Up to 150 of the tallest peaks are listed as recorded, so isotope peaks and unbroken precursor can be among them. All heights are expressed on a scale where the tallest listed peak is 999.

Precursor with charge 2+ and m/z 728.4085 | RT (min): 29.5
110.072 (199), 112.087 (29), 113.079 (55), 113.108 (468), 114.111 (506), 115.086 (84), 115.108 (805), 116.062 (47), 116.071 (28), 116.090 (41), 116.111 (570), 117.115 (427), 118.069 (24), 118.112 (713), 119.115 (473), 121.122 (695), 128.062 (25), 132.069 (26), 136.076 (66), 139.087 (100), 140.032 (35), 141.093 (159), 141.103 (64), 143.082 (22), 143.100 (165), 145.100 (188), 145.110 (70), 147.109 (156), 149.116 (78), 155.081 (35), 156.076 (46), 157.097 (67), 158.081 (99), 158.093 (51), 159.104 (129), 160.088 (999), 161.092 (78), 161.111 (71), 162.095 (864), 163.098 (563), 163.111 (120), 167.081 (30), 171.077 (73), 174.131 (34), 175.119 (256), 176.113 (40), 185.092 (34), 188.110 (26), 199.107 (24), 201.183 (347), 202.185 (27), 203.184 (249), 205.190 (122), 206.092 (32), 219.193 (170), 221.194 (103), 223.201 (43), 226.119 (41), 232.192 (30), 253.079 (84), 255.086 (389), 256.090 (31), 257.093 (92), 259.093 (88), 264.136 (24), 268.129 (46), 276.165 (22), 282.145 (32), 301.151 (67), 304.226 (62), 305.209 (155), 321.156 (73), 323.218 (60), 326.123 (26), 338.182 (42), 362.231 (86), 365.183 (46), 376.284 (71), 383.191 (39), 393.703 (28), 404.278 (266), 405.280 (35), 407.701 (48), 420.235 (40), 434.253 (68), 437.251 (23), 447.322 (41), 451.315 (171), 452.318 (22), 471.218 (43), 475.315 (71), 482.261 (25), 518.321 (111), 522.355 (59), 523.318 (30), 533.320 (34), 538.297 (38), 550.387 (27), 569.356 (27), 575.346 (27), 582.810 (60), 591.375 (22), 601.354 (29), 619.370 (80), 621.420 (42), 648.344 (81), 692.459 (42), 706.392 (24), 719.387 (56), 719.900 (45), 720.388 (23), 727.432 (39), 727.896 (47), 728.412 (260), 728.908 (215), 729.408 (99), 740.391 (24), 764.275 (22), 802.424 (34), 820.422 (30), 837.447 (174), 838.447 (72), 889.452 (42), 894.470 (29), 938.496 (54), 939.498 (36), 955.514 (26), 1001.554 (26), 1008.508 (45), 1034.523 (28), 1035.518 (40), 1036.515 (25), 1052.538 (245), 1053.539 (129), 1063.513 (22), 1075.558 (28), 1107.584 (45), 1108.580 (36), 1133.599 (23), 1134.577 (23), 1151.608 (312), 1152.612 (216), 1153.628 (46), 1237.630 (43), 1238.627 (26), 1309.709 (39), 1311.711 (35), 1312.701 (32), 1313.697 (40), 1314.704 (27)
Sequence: [iTRAQ8plex]-VNTPTTTVYR
Conf.: 99%
Next best: none in contention
Modifications: an iTRAQ 8-plex tag on the N-terminus | Molecular formula: C57[13C]7H106N17[15N]O20 | Calculated mass: 1454.8036 Da | Bond coverage: 8 of 9 | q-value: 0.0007 | Source protein: Threonine--tRNA ligase 1, cytoplasmic (TARS1, P26639) | Location: 244-253 | Species: Homo sapiens | Precursor neutral mass: 1454.802 Da | Order not shown by the fragments: none
Assigned peaks: 112.087 is imm(R-NH3), 113.108 is reporter, 114.111 is reporter, 115.108 is reporter, 116.111 is reporter, 117.115 is reporter, 118.112 is reporter, 119.115 is reporter, 121.122 is reporter, 136.076 is imm(Y), 158.093 is y1-NH3, 175.119 is y1, 321.156 is y2-NH3, 338.182 is y2, 376.284 is a1, 404.278 is b1, 405.280 is b1 isotope, 437.251 is y3, 518.321 is b2, 538.297 is y4, 591.375 is a3, 601.354 is b3-H2O, 619.370 is b3, 719.900 is p-NH3++, 728.412 is p++, 728.908 is p++ isotope, 729.408 is p++ 2nd isotope, 740.391 is y6, 820.422 is y7-NH3, 837.447 is y7, 838.447 is y7 isotope, 938.496 is y8, 939.498 is y8 isotope, 1001.554 is b7-H2O, 1034.523 is y9-H2O, 1035.518 is y9-NH3, 1036.515 is y9-NH3 isotope, 1052.538 is y9, 1053.539 is y9 isotope

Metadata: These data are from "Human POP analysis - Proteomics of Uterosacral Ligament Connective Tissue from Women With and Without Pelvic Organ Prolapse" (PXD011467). Source organism: Homo sapiens. Experimental condition: material: uterosacral ligament connective tissue. Enzymatic digestion was performed using trypsin. Analysis was carried out on Q Exactive.